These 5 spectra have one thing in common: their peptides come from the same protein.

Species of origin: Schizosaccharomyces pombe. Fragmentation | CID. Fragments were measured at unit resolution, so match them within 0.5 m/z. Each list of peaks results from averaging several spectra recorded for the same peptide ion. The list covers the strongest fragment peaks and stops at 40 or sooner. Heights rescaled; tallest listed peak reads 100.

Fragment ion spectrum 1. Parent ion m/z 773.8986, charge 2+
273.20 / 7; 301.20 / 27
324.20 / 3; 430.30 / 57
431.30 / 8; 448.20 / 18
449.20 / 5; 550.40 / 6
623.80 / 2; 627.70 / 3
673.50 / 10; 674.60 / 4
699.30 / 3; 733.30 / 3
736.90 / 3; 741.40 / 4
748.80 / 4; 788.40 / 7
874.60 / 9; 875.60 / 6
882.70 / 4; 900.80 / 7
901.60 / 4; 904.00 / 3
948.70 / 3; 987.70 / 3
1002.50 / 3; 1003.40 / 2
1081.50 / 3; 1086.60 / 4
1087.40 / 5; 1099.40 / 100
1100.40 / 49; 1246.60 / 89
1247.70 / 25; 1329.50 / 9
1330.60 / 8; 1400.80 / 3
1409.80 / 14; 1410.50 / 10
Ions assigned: y6 = 673.50, y7 = 788.40, y9 = 1002.50, y10 = 1099.40, y10^2 = 550.40, y11 = 1246.60, y11^2 = 623.80, y12 = 1409.80, b2 = 301.20, b3 = 448.20, b7 = 874.60, b8 = 987.70, b9 = 1086.60, b11 = 1329.50, b12 = 1400.80, y10-18 = 1081.50, b3-18 = 430.30, b6-18 = 741.40, a2 = 273.20, b3-18 M+1 = 431.30, b3 M+1 = 449.20, y6 M+1 = 674.60, b7 M+1 = 875.60, y10 M+1 = 1100.40, y11 M+1 = 1247.70, b11 M+1 = 1330.60
Top hit: HYFPTIDLVQDAK (very high, 99%)

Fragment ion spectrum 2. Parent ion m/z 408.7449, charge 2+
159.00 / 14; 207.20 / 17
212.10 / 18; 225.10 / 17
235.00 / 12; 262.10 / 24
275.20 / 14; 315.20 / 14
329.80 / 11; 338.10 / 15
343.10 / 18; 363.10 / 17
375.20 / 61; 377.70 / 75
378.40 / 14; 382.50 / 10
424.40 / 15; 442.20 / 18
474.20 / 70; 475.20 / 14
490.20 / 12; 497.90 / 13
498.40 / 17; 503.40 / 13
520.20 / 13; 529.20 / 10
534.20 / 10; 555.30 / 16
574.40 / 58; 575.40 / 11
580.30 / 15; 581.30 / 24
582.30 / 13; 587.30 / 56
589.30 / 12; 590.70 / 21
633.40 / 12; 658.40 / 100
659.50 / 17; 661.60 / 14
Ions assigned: y2 = 262.10, y3 = 375.20, y4 = 474.20, y5 = 587.30, y6 = 658.40, y6^2 = 329.80, b2 = 159.00, b4 = 343.10, b5 = 442.20, b6 = 555.30, b3-18 = 212.10, y4 M+1 = 475.20, y6 M+1 = 659.50
Top hit: GTALVLDK (very high, 99%)

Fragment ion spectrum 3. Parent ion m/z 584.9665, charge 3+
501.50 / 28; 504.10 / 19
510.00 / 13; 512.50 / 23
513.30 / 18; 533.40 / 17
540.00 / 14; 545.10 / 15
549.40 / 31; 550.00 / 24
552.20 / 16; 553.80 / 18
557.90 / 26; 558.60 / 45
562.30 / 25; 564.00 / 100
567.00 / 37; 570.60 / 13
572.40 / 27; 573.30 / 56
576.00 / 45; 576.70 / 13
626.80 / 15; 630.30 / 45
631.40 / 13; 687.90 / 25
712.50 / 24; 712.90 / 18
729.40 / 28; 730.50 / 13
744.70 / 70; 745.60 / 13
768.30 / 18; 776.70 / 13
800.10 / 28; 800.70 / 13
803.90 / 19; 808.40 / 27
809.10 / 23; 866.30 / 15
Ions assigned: y6 = 630.30, y7 = 729.40, y12^2 = 687.90, y13^2 = 744.70, y14^2 = 808.40, b9^2 = 562.30, b10^2 = 626.80, y6 M+1 = 631.40, y7 M+1 = 730.50
Top hit: HQLFM[+15.9949]ITHVEAGTPR (very high, 99%)

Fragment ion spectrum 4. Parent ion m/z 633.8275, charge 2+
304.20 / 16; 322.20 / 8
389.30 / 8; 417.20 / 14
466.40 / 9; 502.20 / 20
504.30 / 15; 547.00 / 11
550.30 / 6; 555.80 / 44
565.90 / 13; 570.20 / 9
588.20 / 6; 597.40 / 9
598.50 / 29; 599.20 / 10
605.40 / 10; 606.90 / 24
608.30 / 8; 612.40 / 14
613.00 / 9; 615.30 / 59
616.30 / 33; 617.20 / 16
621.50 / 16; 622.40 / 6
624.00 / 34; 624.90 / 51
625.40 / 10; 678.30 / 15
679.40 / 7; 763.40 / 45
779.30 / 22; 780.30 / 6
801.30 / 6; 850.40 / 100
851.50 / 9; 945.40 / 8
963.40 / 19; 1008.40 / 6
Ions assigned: y2 = 322.20, y7 = 763.40, y8 = 850.40, y9 = 963.40, y10^2 = 555.80, b3 = 304.20, b4 = 417.20, b5 = 504.30, b8 = 801.30, b6-18 = 615.30, a4 = 389.30, y11^2 or a6 = 605.40, precursor-18^2 = 624.90, y8 M+1 = 851.50
Top hit: GVFISEPAGSFR (very high, 99%)

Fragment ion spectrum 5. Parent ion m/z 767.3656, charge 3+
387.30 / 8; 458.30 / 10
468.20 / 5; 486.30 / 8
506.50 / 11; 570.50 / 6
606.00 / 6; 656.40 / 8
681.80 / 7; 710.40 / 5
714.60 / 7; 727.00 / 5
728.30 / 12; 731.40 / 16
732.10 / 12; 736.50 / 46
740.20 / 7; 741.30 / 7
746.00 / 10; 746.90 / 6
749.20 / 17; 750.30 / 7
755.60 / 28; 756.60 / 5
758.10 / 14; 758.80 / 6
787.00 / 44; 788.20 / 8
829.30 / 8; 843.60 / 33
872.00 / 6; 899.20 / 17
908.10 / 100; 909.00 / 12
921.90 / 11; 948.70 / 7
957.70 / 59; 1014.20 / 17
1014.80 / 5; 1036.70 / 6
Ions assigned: y4 = 458.30, y9^2 = 506.50, y10^2 = 570.50, y12^2 = 656.40, y13^2 = 736.50, y14^2 = 787.00, y15^2 = 843.60, y16^2 = 908.10, y18^2 = 1014.20, b5 = 486.30, b7 = 728.30, b8 = 829.30, b17^2 = 921.90, y16-18^2 = 899.20, b5-18 = 468.20, b7-18 = 710.40, y3 or b4 = 387.30, y17^2 or b18^2 = 957.70
Top hit: GSELVELTC[+57.0215]TAQSTHDIAPDR (very high, 99%)

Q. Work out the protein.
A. PDZ domain-containing protein C23G3.12c (SPAC23G3.12c, Q9P7S1).

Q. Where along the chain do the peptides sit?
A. GSELVELTCTAQSTHDIAPDR (357-377), GVFISEPAGSFR (403-414), GTALVLDK (551-558), HQLFMITHVEAGTPR (775-789), HYFPTIDLVQDAK (943-955).

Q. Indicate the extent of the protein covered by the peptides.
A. Coverage: 69 of 996 residues, 7%.